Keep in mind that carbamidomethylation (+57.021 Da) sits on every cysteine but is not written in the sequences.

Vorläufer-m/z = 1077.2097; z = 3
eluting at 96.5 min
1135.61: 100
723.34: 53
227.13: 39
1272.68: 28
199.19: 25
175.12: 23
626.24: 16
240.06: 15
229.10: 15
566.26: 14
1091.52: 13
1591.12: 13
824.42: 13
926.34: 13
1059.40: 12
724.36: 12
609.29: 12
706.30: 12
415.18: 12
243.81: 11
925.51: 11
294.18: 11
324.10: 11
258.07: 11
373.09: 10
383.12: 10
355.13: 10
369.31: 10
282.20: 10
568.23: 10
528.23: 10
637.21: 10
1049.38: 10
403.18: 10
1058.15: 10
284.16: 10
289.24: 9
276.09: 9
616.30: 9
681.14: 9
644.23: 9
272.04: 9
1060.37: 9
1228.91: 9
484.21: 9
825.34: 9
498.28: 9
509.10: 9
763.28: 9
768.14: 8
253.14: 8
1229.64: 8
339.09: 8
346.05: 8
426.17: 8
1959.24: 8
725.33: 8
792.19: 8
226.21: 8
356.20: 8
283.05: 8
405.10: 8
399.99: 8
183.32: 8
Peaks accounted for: y1 +R = 175.12, y6 = 723.34, y7 +T = 824.42, y8 +T = 925.51, y10 +PL = 1135.61, y10 2+ = 568.23, y11 +H = 1272.68, b2 +IL = 227.13, b3 +E = 356.20, b4 +Q = 484.21, b5 +C = 644.23, y3-NH3 = 415.18, y5-NH3 = 609.29, y6-NH3 = 706.30, a2 = 199.19, a5 = 616.30, y5 or b5-H2O = 626.24, y6 13C = 724.36, y7 13C = 825.34
Top candidate: ILEQCLNNMPEGPFKADHPLTTPPPKER
P(correct): 0.90
Explained intensity: 48%
Bond coverage: 10 of 27
From protein: NADH-quinone oxidoreductase subunit C/D (nuoC, Q8XCW9)
Protein's organism: Escherichia coli

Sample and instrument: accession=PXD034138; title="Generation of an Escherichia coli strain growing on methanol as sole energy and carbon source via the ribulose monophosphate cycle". The sample was taken from Escherichia coli. Recorded for this sample: material: cells. Digestion protease: trypsin. The peptides were measured on Orbitrap Fusion Lumos. Fragment tolerance: 0.5 m/z.